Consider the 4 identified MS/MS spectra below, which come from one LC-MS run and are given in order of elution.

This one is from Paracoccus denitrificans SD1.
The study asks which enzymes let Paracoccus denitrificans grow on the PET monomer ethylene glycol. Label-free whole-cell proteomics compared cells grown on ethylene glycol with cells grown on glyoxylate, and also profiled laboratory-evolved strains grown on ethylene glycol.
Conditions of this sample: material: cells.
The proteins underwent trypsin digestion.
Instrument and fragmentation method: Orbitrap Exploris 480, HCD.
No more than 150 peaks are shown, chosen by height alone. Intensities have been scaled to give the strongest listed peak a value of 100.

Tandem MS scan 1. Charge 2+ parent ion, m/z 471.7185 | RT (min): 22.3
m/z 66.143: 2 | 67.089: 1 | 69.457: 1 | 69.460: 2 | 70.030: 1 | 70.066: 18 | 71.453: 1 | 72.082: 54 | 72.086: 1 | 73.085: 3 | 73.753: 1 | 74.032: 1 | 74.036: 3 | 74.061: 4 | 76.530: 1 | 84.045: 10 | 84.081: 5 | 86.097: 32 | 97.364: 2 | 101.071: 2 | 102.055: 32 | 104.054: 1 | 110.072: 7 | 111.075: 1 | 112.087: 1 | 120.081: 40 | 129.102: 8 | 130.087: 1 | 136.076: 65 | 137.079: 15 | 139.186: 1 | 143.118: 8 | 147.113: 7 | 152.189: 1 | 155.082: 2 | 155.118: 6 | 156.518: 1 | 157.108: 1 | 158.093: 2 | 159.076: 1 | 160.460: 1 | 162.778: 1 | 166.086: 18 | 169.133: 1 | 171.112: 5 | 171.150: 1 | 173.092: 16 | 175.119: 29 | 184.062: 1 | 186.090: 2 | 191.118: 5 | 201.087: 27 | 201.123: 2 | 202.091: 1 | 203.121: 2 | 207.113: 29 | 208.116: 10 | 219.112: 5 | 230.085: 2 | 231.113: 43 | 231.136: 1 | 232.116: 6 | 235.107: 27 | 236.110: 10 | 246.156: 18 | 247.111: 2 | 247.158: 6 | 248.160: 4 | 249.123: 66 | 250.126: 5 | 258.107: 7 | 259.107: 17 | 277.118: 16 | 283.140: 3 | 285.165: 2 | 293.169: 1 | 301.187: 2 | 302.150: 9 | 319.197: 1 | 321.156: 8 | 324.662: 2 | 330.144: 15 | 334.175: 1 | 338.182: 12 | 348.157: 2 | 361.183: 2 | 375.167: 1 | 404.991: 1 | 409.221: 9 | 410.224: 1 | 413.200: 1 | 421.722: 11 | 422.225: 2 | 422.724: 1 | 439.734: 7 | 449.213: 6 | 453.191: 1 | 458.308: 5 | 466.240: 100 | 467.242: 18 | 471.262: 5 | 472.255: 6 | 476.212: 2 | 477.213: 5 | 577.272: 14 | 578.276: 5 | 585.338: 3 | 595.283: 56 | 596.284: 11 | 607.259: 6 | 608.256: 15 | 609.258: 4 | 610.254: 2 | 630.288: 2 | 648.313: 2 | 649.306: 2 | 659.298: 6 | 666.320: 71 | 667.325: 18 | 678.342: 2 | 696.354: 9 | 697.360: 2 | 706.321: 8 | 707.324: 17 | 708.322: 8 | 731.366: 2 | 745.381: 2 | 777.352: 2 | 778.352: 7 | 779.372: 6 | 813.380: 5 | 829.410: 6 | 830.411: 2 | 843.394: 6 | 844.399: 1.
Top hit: EFAEGAYR
Confidence: confident, 99%
Chemical formula: C42H59N11O14
Theoretical neutral mass: 941.4243 Da
Precursor error: -2.0 ppm
Bonds covered: 6 of 7
Order not shown by the fragments: E1-F2
Labelled peaks: y4 (466.240) | y6 (666.320) | a2 (249.123) | imm Y (136.076) | y5 (595.283) | imm F (120.081) | a1 (102.055) | internal AY-CO (207.113) | y1 (175.119) | internal AE (201.087) | internal AY (235.107) | y6 isotope (667.325) | y4 isotope (467.242) | b2-H2O (259.107) | internal AE-CO (173.092) | b2 (277.118) | imm Y isotope (137.079) | b3-H2O (330.144) | y5-H2O (577.272) | y2 (338.182) | y5 isotope (596.284) | internal AY isotope (236.110) | imm E-H2O (84.045) | internal AY-CO isotope (208.116) | y3 (409.221) | y2-NH3 (321.156) | internal AEG (258.107) | y4-NH3 (449.213) | internal FA-CO (191.118) | a2 isotope (250.126) | internal FA (219.112) | y5-H2O isotope (578.276) | y1-NH3 (158.093) | y6-H2O (648.313) | b3 (348.157) | y6-H2O²⁺ (324.662) | y3 isotope (410.224) | imm R-NH3 (112.087) | internal AE isotope (202.091) | y1-H2O (157.108)

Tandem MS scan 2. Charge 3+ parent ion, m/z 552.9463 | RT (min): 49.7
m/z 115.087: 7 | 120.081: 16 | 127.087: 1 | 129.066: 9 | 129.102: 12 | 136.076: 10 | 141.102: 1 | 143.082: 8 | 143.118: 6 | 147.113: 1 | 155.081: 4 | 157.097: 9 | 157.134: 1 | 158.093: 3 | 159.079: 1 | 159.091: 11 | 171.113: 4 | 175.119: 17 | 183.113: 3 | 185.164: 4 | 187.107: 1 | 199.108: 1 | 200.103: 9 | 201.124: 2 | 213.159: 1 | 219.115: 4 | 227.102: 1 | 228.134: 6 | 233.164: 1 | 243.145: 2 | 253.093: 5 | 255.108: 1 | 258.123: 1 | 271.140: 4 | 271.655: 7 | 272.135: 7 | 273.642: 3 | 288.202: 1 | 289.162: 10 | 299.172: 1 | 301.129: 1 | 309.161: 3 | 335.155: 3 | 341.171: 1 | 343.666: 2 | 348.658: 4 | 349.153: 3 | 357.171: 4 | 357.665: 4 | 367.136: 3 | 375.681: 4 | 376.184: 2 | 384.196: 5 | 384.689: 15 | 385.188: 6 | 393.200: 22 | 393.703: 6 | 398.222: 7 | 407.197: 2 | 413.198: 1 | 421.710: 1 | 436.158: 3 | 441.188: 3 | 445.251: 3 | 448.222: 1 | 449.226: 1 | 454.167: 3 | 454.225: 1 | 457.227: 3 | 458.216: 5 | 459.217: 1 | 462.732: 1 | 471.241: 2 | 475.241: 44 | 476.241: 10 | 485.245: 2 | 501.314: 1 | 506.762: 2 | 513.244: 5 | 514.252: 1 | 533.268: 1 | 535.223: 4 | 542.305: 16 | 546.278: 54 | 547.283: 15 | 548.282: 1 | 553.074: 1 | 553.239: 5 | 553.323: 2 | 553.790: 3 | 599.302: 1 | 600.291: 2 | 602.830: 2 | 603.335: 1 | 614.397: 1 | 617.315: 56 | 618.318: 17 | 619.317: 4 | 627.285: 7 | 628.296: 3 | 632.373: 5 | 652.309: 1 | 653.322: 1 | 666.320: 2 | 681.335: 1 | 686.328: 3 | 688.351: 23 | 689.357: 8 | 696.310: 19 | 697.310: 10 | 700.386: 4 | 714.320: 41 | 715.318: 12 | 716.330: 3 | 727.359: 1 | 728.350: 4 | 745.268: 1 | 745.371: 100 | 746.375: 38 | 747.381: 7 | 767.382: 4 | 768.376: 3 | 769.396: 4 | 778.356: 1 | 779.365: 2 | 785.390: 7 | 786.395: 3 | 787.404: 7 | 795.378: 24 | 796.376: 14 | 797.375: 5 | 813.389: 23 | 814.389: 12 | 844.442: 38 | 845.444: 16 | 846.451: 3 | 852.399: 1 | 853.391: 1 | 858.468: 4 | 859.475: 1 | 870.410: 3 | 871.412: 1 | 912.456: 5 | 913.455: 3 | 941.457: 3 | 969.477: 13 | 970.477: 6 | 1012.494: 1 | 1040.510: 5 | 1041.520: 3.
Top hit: FLHDNSVVGAAAWNR
Confidence: confident, 99%
Chemical formula: C74H109N23O21
Theoretical neutral mass: 1655.8168 Da
Precursor error: +0.1 ppm
Bonds covered: 12 of 14
Order not shown by the fragments: F1-H3
Labelled peaks: y7 (745.371) | y5 (617.315) | y4 (546.278) | y3 (475.241) | b6 (714.320) | y8 (844.442) | y7 isotope (746.375) | b7-H2O (795.378) | b7 (813.389) | y6 (688.351) | b6-H2O (696.310) | y5 isotope (618.318) | y1 (175.119) | imm F (120.081) | y8 isotope (845.444) | y4 isotope (547.283) | b7-H2O isotope (796.376) | b9 (969.477) | internal VG-CO (129.102) | b7 isotope (814.389) | b6 isotope (715.318) | imm W (159.091) | y2 (289.162) | y3 isotope (476.241) | b6-H2O isotope (697.310) | internal GAA (200.103) | internal GA (129.066) | internal VG (157.097) | internal AA (143.082) | y6 isotope (689.357) | b3 (398.222) | a7 (785.390) | y7 2nd isotope (747.381) | internal AA-CO (115.087) | y2-NH3 (272.135) | b5 (627.285) | internal VGA (228.134) | b9 isotope (970.477) | b7-H2O 2nd isotope (797.375) | b10 (1040.510) | b8 (912.456) | y3-NH3 (458.216) | b4 (513.244) | internal HD (253.093) | b6²⁺ (357.665) | internal GAAA (271.140) | b6-H2O²⁺ (348.658) | y7-NH3 (728.350) | y5 2nd isotope (619.317) | b6-NH3²⁺ (349.153) | a7 isotope (786.395) | y8 2nd isotope (846.451) | y3-H2O (457.227) | y5²⁺ (309.161) | a6 (686.328) | b8 isotope (913.455) | internal HDNS (454.167) | y4²⁺ (273.642) | internal HDN (367.136) | y1-NH3 (158.093) | b10 isotope (1041.520) | b9²⁺ (485.245) | b7²⁺ (407.197) | y5-NH3 (600.291) | y4 2nd isotope (548.282) | a2 (233.164) | internal VGAA (299.172) | b8-NH3²⁺ (448.222) | y3-NH3 isotope (459.217) | internal AW (258.123) | b4 isotope (514.252) | internal SV (187.107) | internal WN (301.129)

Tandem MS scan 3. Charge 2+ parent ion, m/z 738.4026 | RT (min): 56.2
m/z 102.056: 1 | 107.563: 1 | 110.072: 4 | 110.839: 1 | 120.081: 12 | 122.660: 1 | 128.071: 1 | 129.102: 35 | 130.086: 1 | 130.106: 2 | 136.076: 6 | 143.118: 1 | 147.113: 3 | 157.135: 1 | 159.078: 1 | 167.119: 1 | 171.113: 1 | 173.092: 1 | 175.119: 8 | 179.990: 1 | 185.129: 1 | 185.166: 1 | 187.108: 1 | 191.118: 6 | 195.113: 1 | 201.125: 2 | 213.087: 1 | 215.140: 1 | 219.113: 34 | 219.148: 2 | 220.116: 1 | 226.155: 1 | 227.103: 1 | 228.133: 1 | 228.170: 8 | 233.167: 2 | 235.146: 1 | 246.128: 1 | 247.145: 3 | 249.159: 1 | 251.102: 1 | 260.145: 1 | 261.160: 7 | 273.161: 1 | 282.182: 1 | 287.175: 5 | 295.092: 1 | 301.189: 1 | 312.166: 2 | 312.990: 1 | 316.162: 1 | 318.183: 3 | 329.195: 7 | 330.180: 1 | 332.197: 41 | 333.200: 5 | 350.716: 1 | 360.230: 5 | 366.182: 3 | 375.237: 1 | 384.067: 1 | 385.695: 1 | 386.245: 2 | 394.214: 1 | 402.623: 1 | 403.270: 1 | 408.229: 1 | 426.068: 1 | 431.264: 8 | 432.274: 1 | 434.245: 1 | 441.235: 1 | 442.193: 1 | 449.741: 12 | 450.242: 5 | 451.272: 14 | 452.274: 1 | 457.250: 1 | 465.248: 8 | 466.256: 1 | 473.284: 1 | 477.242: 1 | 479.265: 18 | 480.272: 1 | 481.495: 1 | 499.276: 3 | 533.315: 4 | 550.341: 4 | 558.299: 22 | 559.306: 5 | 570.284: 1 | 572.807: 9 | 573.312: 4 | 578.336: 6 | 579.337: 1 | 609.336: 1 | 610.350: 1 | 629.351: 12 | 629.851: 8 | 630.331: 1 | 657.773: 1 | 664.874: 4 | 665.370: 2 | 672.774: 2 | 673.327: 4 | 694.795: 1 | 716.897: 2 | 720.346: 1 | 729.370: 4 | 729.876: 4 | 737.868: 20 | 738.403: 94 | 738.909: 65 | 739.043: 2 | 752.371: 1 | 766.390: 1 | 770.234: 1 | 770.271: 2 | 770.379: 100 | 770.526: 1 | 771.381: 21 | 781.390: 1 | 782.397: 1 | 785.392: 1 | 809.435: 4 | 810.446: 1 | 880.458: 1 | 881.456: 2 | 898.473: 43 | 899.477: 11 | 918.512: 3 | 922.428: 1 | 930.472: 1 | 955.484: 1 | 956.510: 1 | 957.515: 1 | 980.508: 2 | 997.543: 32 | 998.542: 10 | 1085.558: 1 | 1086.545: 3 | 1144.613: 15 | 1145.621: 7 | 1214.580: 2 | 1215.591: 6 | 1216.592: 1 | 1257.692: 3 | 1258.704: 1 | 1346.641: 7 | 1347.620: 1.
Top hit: FALFVKPDTQPGR
Confidence: confident, 99%
Chemical formula: C69H106N18O18
Theoretical neutral mass: 1474.7932 Da
Precursor error: -1.8 ppm
Bonds covered: 11 of 12
Order not shown by the fragments: P11-G12
Labelled peaks: y7 (770.379) | precursor²⁺ (738.403) | precursor²⁺ isotope (738.909) | y8 (898.473) | b3 (332.197) | b2 (219.113) | y9 (997.543) | y5 (558.299) | y7 isotope (771.381) | b4 (479.265) | y10 (1144.613) | a4 (451.272) | y11²⁺ (629.351) | imm F (120.081) | y8²⁺ (449.741) | y8 isotope (899.477) | y9 isotope (998.542) | y10²⁺ (572.807) | internal ALFV (431.264) | y1 (175.119) | internal VK (228.170) | y11²⁺ isotope (629.851) | y10 isotope (1145.621) | internal LF (261.160) | y3 (329.195) | a2 (191.118) | b5 (578.336) | y5 isotope (559.306) | y8²⁺ isotope (450.242) | b3 isotope (333.200) | internal LFV (360.230) | y10²⁺ isotope (573.312) | y12²⁺ (664.874) | a5 (550.341) | y6 (673.327) | y11 (1257.692) | internal FV (247.145) | b8 (918.512) | y9²⁺ (499.276) | internal FV-CO (219.148) | internal LF-CO (233.167) | y3-NH3 (312.166) | y8-NH3 (881.456) | y12²⁺ isotope (665.370) | y9-NH3 (980.508) | a4 isotope (452.274) | y11 isotope (1258.704) | internal PDTQ (442.193) | b4 isotope (480.272) | b2 isotope (220.116) | y7²⁺ (385.695) | y8-H2O (880.458) | y7-H2O (752.371) | internal AL (185.129) | y4 (457.250) | internal KP (226.155) | b5 isotope (579.337) | internal FVK (375.237) | internal PD (213.087) | internal AL-CO (157.135)

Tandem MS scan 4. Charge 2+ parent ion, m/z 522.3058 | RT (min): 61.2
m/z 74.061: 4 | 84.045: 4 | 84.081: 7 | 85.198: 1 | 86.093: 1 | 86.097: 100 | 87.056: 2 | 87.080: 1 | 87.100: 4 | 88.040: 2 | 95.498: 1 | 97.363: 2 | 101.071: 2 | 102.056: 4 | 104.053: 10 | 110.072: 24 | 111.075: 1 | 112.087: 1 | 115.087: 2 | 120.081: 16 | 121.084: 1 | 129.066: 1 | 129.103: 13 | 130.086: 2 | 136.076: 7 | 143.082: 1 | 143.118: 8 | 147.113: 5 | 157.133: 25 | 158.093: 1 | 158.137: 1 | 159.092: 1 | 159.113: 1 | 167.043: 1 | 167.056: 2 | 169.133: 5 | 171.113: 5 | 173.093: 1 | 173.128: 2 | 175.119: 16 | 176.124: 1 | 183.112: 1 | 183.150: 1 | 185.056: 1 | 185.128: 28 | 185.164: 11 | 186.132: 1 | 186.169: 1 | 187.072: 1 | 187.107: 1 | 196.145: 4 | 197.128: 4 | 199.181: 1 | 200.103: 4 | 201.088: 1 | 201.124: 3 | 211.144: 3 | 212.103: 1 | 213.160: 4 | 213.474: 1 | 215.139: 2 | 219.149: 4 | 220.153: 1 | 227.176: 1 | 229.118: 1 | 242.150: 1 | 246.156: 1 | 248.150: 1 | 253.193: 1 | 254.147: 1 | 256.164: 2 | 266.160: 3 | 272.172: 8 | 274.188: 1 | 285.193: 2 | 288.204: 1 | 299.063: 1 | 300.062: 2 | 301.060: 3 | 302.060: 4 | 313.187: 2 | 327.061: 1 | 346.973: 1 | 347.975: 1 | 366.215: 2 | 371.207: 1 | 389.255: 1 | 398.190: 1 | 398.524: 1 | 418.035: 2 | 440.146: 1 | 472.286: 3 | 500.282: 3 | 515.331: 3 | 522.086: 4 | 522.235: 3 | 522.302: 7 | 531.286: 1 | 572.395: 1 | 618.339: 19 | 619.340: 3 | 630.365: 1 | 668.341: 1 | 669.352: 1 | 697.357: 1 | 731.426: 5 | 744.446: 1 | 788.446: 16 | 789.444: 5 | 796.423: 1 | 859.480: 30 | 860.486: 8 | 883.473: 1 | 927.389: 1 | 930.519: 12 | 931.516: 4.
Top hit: LAAGLCQVLR
Confidence: fairly confident, 90%
Labelled peaks: imm L/I (86.097) | y8 (859.480) | b2 (185.128) | a2 (157.133) | y5 (618.339) | y1 (175.119) | y7 (788.446) | y9 (930.519) | internal VL-CO (185.164) | y8 isotope (860.486) | internal GL-CO (143.118) | precursor²⁺ (522.302) | y6 (731.426) | internal GL (171.113) | y7 isotope (789.444) | internal VL (213.160) | y9 isotope (931.516) | internal AAG (200.103) | imm Q-NH3 (84.045) | imm L/I isotope (87.100) | y4 (515.331) | y5 isotope (619.340) | b4 (313.187) | imm Q (101.071) | b3 (256.164) | internal AA-CO (115.087) | y6²⁺ (366.215) | a4 (285.193) | y1-NH3 (158.093) | y2 (288.204) | internal AGL (242.150) | internal VL-CO isotope (186.169) | internal AA (143.082) | a2 isotope (158.137) | imm R-NH3 (112.087) | internal AG (129.066) | b2 isotope (186.132) | y1 isotope (176.124)